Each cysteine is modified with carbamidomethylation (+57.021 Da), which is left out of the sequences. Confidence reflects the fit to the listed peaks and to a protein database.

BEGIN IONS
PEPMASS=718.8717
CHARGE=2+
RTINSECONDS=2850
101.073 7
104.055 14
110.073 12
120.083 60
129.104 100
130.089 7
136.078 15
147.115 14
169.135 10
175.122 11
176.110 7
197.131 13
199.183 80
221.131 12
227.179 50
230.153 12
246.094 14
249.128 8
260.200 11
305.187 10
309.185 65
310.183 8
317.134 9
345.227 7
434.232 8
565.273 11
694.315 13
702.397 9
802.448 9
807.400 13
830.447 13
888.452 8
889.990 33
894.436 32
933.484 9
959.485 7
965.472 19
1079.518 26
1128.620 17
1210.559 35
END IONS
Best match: LIMNASIEMEGTK, 0.99
Modified residues: none
Chemical formula: C60H105N15O21S2
Mass error: +16.5 ppm
Share of listed intensity explained: 57%
Bond coverage: 10 of 12
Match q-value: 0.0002
Precursor neutral mass: 1435.729 Da
Order taken from the database: G11-T12
Labelled peaks:
| m/z | ion |
|---|---|
| 147.115 | y1+ |
| 305.187 | y3+ |
| 434.232 | y4+ |
| 565.273 | y5+ |
| 694.315 | y6+ |
| 807.400 | y7+ |
| 894.436 | y8+ |
| 965.472 | y9+ |
| 1079.518 | y10+ |
| 1210.559 | y11+ |
| 227.179 | b2+ |
| 129.104 | y1-H2O+ |
| 130.089 | y1-NH3+ |
| 230.153 | y2-H2O+ |
| 199.183 | a2+ |
| 246.094 | int MN |
| 317.134 | int MNA |
| 104.055 | immonium M |

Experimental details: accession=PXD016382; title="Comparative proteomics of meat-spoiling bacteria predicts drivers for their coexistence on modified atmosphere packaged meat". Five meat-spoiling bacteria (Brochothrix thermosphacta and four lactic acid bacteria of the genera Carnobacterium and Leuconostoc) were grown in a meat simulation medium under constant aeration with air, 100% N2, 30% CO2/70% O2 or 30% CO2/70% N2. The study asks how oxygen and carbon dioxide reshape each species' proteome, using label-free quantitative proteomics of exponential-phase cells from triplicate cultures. Cleaved with trypsin. Spectra were acquired by HCD fragmentation; the instrument was Q Exactive HF-X.